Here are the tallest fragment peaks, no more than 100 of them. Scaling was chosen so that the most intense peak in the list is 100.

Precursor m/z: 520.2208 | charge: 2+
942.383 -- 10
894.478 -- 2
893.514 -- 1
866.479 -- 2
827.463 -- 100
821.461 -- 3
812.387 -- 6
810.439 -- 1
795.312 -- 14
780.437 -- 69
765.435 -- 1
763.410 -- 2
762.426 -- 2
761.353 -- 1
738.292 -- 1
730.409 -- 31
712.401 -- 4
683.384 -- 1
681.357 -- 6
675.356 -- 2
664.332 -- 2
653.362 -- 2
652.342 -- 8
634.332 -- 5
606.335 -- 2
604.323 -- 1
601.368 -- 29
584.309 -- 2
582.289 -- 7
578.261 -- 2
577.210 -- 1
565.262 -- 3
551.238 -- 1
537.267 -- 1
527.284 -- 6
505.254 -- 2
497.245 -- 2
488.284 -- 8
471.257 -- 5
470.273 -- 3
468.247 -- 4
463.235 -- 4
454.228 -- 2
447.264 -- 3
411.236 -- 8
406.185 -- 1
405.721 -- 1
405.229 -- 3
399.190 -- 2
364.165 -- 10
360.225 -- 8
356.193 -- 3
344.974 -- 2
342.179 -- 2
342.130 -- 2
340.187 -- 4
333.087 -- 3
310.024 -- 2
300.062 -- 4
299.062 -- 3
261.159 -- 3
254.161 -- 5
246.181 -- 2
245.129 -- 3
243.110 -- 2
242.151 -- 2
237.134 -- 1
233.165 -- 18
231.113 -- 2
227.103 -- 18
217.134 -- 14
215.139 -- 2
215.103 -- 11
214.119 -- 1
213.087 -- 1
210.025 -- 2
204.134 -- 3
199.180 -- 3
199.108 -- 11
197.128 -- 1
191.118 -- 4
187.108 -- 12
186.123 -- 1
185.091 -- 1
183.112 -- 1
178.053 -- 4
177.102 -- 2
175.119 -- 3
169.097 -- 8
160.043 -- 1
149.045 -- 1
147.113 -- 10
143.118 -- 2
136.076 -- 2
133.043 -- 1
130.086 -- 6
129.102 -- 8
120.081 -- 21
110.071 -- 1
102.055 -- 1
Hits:
1. PFGC[+57.0215]DVC[+57.0215]GK - very high, 99%
Elemental formula: C43H66N12O14S2 | Precursor error: +0.7 ppm | Intensity explained: 20% | Backbone bonds with an ion: 8 of 8 | Neutral mass: 1038.427 Da | Order taken from the database: none
Fragment matches: 147.11: y1 +K | 204.13: y2 +G | 364.17: y3 +C[+57.0215] | 463.24: y4 +V | 578.26: y5 +D | 738.29: y6 +C[+57.0215] | 795.31: y7 +G | 942.38: y8 +F | 245.13: b2 +PF | 577.21: b5 +GC[+57.0215]D | 129.10: y1-H2O | 130.09: y1-NH3 | 186.12: y2-H2O | 187.11: y2-NH3 | 217.13: a2 | 120.08: imm(F) | 133.04: imm(C(cam))

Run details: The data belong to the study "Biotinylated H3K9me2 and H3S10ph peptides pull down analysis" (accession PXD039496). Organism of origin: Mus musculus. Recorded for this sample: strain: EGFP-SSC cell line; material: spermatogonial stem cell lysate; treatment: H3K9me2 peptide bait; time: 48 h differentiation co-culture; extract: biotin-streptavidin peptide pull-down, on-bead digest. The proteins underwent trypsin digestion. Spectra were acquired on Orbitrap Fusion Lumos. Peaks come from MaxQuant's processed lists, in which most multiply charged fragments are given as 1+.